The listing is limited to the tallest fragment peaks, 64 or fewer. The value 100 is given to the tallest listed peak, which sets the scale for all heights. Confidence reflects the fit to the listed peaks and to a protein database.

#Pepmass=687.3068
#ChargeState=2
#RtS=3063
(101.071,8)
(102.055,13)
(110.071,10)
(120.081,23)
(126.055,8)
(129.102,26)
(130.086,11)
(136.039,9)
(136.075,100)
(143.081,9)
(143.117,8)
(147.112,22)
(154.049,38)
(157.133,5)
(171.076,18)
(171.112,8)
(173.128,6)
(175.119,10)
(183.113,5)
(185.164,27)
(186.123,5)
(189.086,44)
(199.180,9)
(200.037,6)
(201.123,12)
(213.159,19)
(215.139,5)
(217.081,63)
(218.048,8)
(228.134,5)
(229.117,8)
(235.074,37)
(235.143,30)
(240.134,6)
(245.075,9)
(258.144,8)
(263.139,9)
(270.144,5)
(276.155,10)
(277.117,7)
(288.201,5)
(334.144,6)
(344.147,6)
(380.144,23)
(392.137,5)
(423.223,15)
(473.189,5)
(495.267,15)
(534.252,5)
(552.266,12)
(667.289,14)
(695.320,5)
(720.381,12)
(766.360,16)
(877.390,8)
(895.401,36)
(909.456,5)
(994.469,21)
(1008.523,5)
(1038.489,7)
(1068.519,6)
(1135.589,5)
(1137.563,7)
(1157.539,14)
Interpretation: SEYVEVDEFEK [very strong]
Theoretical neutral mass: 1372.6034 Da
Error: -3.2 ppm
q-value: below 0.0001
Taxon: Drosophila melanogaster
Stretches of unproven order: S1-E2
Identified fragments:
147.112	y1
276.155	y2
423.223	y3
552.266	y4
667.289	y5
766.360	y6
895.401	y7
994.469	y8
1157.539	y9
217.081	b2
380.144	b3
129.102	y1-H2O
130.086	y1-NH3
258.144	y2-H2O
534.252	y4-H2O
877.390	y7-H2O
189.086	a2
201.123	int. VE-CO
229.117	int. VE
235.143	int. YV-CO
245.075	int. DE
263.139	int. YV
277.117	int. EF
344.147	int. EVD
473.189	int. EVDE
102.055	E immonium
120.081	F immonium
136.075	Y immonium

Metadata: The sample originates from Drosophila melanogaster. Peptides were produced with trypsin as the protease. Run on Q Exactive, fragmented with HCD.